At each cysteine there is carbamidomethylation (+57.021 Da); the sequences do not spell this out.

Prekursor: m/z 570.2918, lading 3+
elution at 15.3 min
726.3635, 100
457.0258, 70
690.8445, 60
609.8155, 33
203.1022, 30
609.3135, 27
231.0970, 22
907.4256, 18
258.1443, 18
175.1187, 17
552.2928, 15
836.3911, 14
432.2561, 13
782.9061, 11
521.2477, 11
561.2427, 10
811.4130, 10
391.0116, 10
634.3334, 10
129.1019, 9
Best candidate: SGLAYNASLREDKER, 99%
Calculated mass: 1707.8540 Da | Mass error: -0.3 ppm | Share of listed intensity explained: 60% | Bonds covered: 8 of 14 | Neutral mass: 1707.854 Da | Residues whose order the peaks leave open: A7-D12, K13-E14
Fragment annotation: y1 (175.1187), y3 (432.2561), y9²⁺ (552.2928), y10²⁺ (609.3135), y11²⁺ (690.8445), y12²⁺ (726.3635), y13²⁺ (782.9061), y14²⁺ (811.4130), b3 (258.1443), y10²⁺+i (609.8155)

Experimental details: Metaproteomic analysis of biological traces recovered from historical garments to identify proteins from humans, microbes and other organisms. Thirteen textile samples were analysed. Recorded for this sample: material: biological traces on historical clothing; extract: SDS-PAGE single band, trypsin digest. The protease here was trypsin. The mass spectrometer used for acquisition was Orbitrap Astral.